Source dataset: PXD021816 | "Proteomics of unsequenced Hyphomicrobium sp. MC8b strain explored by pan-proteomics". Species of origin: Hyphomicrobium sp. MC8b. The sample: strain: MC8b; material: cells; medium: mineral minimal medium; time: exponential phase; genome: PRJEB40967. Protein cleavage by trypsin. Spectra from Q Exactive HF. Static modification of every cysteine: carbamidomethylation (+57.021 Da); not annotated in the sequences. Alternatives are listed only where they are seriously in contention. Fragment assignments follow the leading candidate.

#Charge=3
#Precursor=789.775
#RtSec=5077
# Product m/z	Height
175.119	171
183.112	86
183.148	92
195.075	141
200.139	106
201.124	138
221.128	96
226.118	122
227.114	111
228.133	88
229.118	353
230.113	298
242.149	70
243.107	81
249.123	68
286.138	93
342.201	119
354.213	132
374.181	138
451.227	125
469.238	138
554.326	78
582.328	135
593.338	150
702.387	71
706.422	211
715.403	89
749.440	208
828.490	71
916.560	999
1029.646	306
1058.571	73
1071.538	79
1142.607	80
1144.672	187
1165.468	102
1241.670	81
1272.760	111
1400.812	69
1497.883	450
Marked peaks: y1 = 175.119 | internal-AK = 200.139 | internal-ID-CO = 201.124 | internal-PGA = 226.118 | internal-NI = 228.133 | internal-ID = 229.118 | b2 = 230.113 | internal-QN = 243.107 | internal-IDG = 286.138 | internal-PGAK = 354.213 | internal-PGAKD = 469.238 | y5 = 593.338 | y6 = 706.422 | y14++ = 749.440 | y8 = 916.560 | y9 = 1029.646 | y10 = 1144.672 | y11 = 1272.760 | y13 = 1400.812 | y14 = 1497.883
Leading candidate: TQQNIDGLPGAKDIPILGTLFR
Estimated confidence: 90%
Mods: none
Chemical formula: C106H175N29O32
Theoretical neutral mass: 2366.2958 Da
Matched intensity: 70%
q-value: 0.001
Neutral mass: 2366.303 Da
Stretches of unproven order: T1-Q2, Q3-L8, G10-A11, P15-I16, G18-F21